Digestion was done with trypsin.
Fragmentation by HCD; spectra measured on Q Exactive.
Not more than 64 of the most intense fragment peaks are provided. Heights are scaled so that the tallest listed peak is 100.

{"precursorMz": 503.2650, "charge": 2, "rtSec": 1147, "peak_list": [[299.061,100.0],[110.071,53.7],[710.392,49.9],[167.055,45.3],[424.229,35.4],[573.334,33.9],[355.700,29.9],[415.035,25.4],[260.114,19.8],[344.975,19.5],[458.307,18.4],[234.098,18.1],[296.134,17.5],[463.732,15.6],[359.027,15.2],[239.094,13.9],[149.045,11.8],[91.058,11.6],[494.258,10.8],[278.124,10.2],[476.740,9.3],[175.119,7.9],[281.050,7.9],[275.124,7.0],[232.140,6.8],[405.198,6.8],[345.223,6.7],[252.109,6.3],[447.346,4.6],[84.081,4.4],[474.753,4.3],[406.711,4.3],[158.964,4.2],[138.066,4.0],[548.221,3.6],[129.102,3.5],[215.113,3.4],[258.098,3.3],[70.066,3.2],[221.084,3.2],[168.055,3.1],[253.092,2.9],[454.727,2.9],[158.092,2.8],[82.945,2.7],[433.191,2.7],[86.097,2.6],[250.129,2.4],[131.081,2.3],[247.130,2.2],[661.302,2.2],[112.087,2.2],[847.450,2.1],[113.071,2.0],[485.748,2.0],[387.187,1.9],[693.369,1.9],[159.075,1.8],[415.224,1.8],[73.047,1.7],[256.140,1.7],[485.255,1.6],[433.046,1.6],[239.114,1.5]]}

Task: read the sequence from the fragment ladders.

The precursor at m/z 503.2650 with charge 2+ has a neutral mass of 1004.515 Da.

y series read C-terminus first; origin at water plus a proton (19.018):
y1 175.119: +156.101 = R
y2 232.140: +57.021 = G
y3 345.223: +113.083 = L/I
y4 458.307: +113.084 = L/I
y5 573.334: +115.027 = D
y6 710.392: +137.058 = H
y7 847.450: +137.058 = H
Interval from the last y ion to the full peptide (MH+): 158.07 = a gap (could be A + S, or G + T, in either order)

Start at 1.007 (a proton) and follow the b series from the N-terminus:
b2 159.075: +158.068 = a gap (could be A + S, or G + T, in either order)
b3 296.134: +137.059 = H
b4 433.191: +137.057 = H
b5 548.221: +115.030 = D
b6 661.302: +113.081 = L/I
Remainder from the last b ion to MH+ minus water: 326.21 = a gap (residues unknown)

Combined: {158.068}HHDLLGR. These steps give only the mass of each gap. L stands for leucine or isoleucine, which have the same mass.

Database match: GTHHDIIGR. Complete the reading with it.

158.068 Da is GT, whose residues add up to 158.069.
Calculated mass 1004.515 Da; observed 1004.515 Da.

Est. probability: 99%
Peak annotations: {"immonium L/I": 86.097, "immonium H": 110.071, "immonium R-NH3": 112.087, "a2": 131.081, "y1-NH3": 158.092, "b2": 159.075, "y1": 175.119, "y2-NH3": 215.113, "y2": 232.140, "internal TH": 239.114, "internal HH-CO": 247.130, "internal HD": 253.092, "internal HH": 275.124, "b3-H2O": 278.124, "b3": 296.134, "y3": 345.223, "y6(2+)": 355.700, "a4": 405.198, "y7-H2O(2+)": 415.224, "y7(2+)": 424.229, "b4": 433.191, "y4": 458.307, "y8(2+)": 474.753, "p-H2O(2+)": 494.258, "b5": 548.221, "y5": 573.334, "b6": 661.302, "y6-NH3": 693.369, "y6": 710.392, "y7": 847.450}